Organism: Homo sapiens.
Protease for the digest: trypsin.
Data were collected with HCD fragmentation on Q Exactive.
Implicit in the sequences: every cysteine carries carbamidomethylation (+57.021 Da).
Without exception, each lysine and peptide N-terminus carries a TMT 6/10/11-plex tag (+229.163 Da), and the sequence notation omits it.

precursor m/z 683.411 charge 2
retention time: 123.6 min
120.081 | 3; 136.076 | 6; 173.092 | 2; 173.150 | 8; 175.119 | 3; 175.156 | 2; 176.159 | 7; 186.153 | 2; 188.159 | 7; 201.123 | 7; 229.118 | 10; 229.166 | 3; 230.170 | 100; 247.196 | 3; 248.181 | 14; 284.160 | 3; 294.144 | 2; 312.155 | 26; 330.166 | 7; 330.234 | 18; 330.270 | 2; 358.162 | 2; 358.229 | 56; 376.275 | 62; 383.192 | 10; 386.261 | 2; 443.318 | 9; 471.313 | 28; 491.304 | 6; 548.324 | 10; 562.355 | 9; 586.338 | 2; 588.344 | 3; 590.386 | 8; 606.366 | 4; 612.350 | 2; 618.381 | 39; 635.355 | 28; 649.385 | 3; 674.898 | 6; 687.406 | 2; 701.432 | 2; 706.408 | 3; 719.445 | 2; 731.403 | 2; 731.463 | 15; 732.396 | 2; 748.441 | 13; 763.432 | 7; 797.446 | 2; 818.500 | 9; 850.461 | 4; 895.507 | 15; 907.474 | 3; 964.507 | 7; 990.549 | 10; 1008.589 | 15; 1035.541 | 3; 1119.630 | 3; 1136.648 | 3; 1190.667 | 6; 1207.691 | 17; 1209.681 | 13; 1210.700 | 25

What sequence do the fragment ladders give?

The precursor is at m/z 683.411, its charge is 2+, and its neutral mass is 1364.807 Da.

y series, C-terminal residue first, counted from water plus a proton (19.018):
y1 376.275: +357.257 = K(+229.16)
y2 491.304: +115.029 = D
y3 548.324: +57.020 = G
y4 635.355: +87.031 = S
y5 748.441: +113.086 = L/I
y6 895.507: +147.066 = F
y7 1008.589: +113.082 = L/I
What is left from the last y ion to MH+: 357.23 = Q with the terminal +229.16

With a proton (1.007) as the starting point, the b ladder from the N-terminus reads:
b1 358.229: +357.222 = Q with the terminal +229.16
b2 471.313: +113.084 = L/I
b3 618.381: +147.068 = F
b4 731.463: +113.082 = L/I
b5 818.500: +87.037 = S
b7 990.549: +172.049 = a gap, perhaps D + G
Remainder from the last b ion to MH+ minus water: 357.26 = K(+229.16)

The peptide QLFISGDK is the match, with a theoretical mass of 1364.807 Da. These steps cannot tell L from I.

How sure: 99%
What each peak is: 120.081 immonium F, 201.123 int IS, 230.170 tag ion, 330.234 a1, 358.229 b1, 376.275 y1, 443.318 a2, 471.313 b2, 491.304 y2, 548.324 y3, 590.386 a3, 618.381 b3, 635.355 y4, 674.898 p-NH3++, 731.463 b4, 748.441 y5, 818.500 b5, 895.507 y6, 990.549 b7, 1008.589 y7